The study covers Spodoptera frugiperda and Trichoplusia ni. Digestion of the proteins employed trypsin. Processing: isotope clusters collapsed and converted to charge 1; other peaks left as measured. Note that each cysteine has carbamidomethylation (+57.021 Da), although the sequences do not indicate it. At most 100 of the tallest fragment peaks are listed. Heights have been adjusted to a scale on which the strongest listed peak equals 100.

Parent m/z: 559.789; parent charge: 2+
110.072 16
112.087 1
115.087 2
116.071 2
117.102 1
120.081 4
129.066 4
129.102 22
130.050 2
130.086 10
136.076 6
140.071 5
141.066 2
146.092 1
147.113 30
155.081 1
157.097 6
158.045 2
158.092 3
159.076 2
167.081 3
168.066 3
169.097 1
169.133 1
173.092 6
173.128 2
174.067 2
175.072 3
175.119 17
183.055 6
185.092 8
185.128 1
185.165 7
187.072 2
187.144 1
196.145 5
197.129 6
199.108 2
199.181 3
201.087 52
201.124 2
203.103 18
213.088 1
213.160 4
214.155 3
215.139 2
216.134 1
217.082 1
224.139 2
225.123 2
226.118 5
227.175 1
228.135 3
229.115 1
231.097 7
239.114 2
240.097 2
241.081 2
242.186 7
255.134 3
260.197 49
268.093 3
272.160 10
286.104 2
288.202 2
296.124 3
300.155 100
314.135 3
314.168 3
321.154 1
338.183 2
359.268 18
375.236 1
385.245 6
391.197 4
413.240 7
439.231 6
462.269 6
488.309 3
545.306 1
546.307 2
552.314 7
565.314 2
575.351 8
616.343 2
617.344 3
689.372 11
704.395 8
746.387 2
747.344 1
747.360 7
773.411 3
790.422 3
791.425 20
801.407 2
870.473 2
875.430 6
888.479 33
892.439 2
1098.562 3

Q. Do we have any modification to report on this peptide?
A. No, nothing to report.

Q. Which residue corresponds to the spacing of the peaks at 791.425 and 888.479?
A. The interval measures 97.054 and matches proline (P), residue mass 97.053.

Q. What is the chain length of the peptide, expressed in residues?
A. A total of 10 residues.

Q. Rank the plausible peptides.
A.
1. TEPSELSSLR, probability 0.99

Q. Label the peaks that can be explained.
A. 300.155 [a3]; 888.479 [y8]; 791.425 [y7]; 203.103 [a2]; 175.119 [y1]; 704.395 [y6]; 575.351 [y5]; 231.097 [b2]; 462.269 [y4]; 314.135 [internal EPS]; 296.124 [internal EPS-H2O]; 158.092 [y1-NH3]; 773.411 [y7-H2O]; 288.202 [y2]; 870.473 [y8-H2O]; 375.236 [y3]; 213.088 [b2-H2O]; 112.087 [R-NH3 immonium]

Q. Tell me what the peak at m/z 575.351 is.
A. Identity of m/z 575.351: y5 - the last 5 residues (LSSLR), charge 1+.

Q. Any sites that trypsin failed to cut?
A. It has none.